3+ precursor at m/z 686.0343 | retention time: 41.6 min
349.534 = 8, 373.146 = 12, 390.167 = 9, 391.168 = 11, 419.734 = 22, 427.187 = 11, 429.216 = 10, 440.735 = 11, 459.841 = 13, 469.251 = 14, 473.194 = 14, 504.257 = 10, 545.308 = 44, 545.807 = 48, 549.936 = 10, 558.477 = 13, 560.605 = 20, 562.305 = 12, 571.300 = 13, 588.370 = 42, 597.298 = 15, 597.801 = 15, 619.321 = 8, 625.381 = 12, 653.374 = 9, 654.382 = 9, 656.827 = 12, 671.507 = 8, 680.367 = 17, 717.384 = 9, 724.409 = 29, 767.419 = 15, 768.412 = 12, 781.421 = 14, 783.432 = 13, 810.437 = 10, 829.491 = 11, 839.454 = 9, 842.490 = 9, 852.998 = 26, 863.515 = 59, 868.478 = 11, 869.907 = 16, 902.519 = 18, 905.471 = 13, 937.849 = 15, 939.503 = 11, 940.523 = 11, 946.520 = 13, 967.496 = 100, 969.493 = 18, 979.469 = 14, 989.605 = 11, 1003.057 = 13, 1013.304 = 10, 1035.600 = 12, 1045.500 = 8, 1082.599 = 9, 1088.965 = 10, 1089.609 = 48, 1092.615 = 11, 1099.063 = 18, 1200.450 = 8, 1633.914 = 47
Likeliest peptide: AGGTRPLAGGEPEYLLWIR [highly likely]
Modifications: none; Error: -4.4 ppm; Intensity explained: 39%; Taxon: Caulobacter vibrioides; Residues the ladder does not order: A1-L7, P12-E13, Y14-R19
Explained peaks: 863.515 is y6 | 1089.609 is y8 | 545.308 is y8++ | 653.374 is b7 | 724.409 is b8 | 419.734 is b10++ | 967.496 is b11 | 597.298 is b13++ | 625.381 is a7 | 939.503 is a11 | 680.367 is precursor-NH3+++ | 390.167 is int. PEY | 545.807 is y8++ isotope | 597.801 is b13++ isotope

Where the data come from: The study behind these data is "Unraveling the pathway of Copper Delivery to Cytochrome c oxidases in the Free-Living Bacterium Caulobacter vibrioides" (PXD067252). The biological source of the sample is Caulobacter vibrioides NA1000. Digestion of the proteins employed trypsin. Measured on timsTOF Pro.